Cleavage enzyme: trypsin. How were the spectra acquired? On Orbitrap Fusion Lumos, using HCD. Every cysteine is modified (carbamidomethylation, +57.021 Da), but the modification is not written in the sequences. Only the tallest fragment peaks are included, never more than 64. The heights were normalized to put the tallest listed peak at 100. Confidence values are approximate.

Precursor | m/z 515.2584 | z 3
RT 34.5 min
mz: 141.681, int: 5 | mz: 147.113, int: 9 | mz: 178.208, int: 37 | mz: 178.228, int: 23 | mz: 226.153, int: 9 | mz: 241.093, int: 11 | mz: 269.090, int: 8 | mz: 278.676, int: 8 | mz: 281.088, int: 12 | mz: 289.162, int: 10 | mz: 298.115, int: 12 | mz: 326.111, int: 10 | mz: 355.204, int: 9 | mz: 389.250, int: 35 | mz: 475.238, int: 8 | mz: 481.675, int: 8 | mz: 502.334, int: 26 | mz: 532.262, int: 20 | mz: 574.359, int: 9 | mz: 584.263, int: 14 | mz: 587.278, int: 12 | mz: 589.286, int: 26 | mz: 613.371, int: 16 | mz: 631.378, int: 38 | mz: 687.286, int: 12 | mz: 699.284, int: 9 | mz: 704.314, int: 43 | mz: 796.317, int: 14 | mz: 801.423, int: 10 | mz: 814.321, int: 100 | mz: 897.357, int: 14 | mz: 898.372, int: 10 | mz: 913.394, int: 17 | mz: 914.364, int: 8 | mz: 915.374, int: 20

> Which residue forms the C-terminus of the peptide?
K (lysine).

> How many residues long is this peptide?
It contains 12 residues.

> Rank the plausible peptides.
KPENDDDVEIK[GG]K
Probability correct: 98%

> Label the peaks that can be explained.
mz,ion
147.113,y1
389.250,y2
502.334,y3
631.378,y4
226.153,b2
355.204,b3
584.263,b5
699.284,b6
814.321,b7
913.394,b8
613.371,y4-H2O
796.317,b7-H2O

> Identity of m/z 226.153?
m/z 226.153 = b2; the first 2 residues (KP), charge 1+.

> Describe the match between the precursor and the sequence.
Computed m/z 515.2581, giving +0.5 ppm error.

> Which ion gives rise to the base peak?
That's b7 at m/z 814.321, in other words the first 7 residues (KPENDDD), charge 1+.

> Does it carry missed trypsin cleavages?
No, none.